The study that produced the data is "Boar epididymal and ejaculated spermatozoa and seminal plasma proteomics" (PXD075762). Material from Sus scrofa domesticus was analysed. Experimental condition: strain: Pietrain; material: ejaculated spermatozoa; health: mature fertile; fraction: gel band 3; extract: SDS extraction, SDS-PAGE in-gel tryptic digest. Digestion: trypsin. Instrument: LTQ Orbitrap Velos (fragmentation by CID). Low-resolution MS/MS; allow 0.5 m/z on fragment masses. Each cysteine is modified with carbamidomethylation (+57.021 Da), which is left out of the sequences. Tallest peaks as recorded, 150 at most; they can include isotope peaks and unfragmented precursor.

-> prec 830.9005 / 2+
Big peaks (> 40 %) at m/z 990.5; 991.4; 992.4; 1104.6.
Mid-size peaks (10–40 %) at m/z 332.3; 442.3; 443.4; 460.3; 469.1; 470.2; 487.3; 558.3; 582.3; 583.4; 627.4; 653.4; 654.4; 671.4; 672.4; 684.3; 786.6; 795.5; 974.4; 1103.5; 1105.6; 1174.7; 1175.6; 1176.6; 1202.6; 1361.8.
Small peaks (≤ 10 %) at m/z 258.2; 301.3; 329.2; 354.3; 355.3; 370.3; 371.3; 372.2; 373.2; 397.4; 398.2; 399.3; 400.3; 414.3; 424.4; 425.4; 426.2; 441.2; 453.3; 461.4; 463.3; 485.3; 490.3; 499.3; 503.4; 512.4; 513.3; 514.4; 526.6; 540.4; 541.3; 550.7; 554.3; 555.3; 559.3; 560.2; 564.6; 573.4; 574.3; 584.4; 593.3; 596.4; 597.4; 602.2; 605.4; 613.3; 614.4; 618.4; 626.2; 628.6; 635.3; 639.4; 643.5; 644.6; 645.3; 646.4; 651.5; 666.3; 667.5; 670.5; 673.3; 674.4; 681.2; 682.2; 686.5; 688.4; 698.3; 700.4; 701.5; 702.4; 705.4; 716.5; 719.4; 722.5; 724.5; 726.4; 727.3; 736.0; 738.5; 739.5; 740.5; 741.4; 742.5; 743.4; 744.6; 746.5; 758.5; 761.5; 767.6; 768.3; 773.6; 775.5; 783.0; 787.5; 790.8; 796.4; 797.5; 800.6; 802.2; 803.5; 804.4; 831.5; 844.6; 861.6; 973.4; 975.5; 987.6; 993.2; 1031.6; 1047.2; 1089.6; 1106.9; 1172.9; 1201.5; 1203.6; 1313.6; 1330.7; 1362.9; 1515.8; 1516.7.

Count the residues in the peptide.
It has 15 residues.

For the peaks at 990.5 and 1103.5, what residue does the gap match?
The gap amounts to 113.0; the matching residue is leucine or isoleucine (L/I) at residue mass 113.1.

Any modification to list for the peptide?
Modifications to report: none.

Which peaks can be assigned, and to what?
y3 +NAK	332.3
y4 +Q	460.3
y5 +I	573.4
y8 +CPC	990.5
y9 +L	1103.5
y10 +A	1174.7
y12^2+ +AW	716.5
y14^2+ +SA	795.5
b4	301.3
b5 +W	487.3
b6 +A	558.3
b7 +L	671.4
y4-H2O	442.3
y4-NH3	443.4
y14-H2O^2+	786.6
b5-H2O	469.1
b6-H2O	540.4
b7-H2O	653.4
y4 M+1	461.4

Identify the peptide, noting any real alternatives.
ASAAWALCPCIQNAK (confidence 0.98)

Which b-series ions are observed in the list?
b4, b5, b6 and b7.

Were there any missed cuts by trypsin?
Zero missed sites.